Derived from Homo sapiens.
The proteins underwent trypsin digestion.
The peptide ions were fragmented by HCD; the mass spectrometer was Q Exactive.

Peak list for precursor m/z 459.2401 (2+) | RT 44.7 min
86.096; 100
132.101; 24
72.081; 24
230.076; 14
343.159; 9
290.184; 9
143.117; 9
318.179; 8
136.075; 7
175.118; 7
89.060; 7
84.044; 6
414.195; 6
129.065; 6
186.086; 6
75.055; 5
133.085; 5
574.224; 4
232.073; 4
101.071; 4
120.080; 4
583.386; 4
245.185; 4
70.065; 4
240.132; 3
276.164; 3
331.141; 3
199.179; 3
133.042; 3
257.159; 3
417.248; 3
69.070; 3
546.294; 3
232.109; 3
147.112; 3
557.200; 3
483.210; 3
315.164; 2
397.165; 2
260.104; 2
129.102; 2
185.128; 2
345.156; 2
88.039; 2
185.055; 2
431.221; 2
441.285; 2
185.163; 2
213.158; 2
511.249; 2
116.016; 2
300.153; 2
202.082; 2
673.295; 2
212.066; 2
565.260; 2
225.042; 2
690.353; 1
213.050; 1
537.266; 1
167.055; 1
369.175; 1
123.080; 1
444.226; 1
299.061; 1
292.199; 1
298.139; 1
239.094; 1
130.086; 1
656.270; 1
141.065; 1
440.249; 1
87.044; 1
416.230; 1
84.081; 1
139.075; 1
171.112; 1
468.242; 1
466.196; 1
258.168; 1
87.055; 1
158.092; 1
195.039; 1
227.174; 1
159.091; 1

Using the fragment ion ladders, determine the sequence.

Neutral precursor mass: 916.466 Da, from m/z 459.2401 at charge 2+.

Here is the b series, read from the N-terminus and starting from a proton (1.007):
b2 230.076: +229.069 = maybe D + N; order not shown
b3 343.159: +113.083 = L/I
b4 414.195: +71.036 = A
b5 574.224: +160.029 = C(+57.02)
b6 673.295: +99.071 = V
The last b ion falls 226.17 short of MH+ minus water, which corresponds to a gap consistent with L/I + L/I

These steps get as far as [gap 229.069]LAC(+57.02)V[gap 226.17], leaving the gaps open. L = Leu or Ile.

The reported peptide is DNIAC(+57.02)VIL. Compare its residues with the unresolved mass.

Gap 229.069 -> DN (229.070)
Gap 226.17 -> IL (226.168)
The peptide's calculated mass is 916.469 Da.

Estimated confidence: 98%
Peak assignments: 72.081 [Imm-V], 86.096 [Imm-L/I], 87.055 [Imm-N], 88.039 [a1+], 132.101 [y1+], 133.042 [Imm-C(cam)], 185.128 [internal IA], 185.163 [internal VI-CO], 202.082 [a2+], 212.066 [b2-H2O+], 213.050 [b2-NH3+], 213.158 [internal VI], 227.174 [y2-H2O+], 230.076 [b2+], 232.073 [internal AC(+57.02)], 232.109 [internal C(+57.02)V-CO], 245.185 [y2+], 260.104 [internal C(+57.02)V], 315.164 [a3+], 331.141 [internal AC(+57.02)V], 343.159 [b3+], 345.156 [internal IAC(+57.02)], 397.165 [b4-NH3+], 414.195 [b4+], 444.226 [internal IAC(+57.02)V], 557.200 [b5-NH3+], 574.224 [b5+], 656.270 [b6-NH3+], 673.295 [b6+]